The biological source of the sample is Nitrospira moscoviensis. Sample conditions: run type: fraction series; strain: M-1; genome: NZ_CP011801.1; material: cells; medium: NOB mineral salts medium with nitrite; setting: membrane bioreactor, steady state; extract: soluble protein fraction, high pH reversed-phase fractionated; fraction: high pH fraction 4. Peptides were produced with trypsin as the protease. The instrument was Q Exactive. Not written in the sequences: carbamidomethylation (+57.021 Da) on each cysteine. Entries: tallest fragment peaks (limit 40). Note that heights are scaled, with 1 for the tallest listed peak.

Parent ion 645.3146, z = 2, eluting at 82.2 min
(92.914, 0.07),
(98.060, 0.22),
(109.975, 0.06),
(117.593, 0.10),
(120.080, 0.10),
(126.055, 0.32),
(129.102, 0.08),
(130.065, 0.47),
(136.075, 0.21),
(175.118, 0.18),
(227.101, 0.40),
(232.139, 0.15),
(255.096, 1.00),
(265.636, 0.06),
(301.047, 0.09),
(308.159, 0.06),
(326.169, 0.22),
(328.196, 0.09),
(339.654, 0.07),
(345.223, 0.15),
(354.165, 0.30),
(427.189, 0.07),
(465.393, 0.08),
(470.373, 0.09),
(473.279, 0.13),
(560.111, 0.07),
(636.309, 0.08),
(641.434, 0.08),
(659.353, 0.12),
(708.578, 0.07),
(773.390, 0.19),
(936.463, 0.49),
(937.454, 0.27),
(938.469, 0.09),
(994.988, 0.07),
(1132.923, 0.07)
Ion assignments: 175.118 (y1), 232.139 (y2), 345.223 (y3), 473.279 (y4), 659.353 (y5), 936.463 (y7), 126.055 (b1), 255.096 (b2), 354.165 (b3), 328.196 (y3-NH3), 98.060 (a1), 227.101 (a2), 326.169 (a3), 636.309 (p-H2O 2+), 136.075 (immonium Y)
Proposed peptides:
1) [Formyl]-PEVYNWQLGR (confidence 85%)
2) something else (confidence 15%)
Modifications: formylation on the N-terminus
Mass error: -4.2 ppm
Measured neutral mass: 1288.615 Da
Order taken from the database: Y4-N5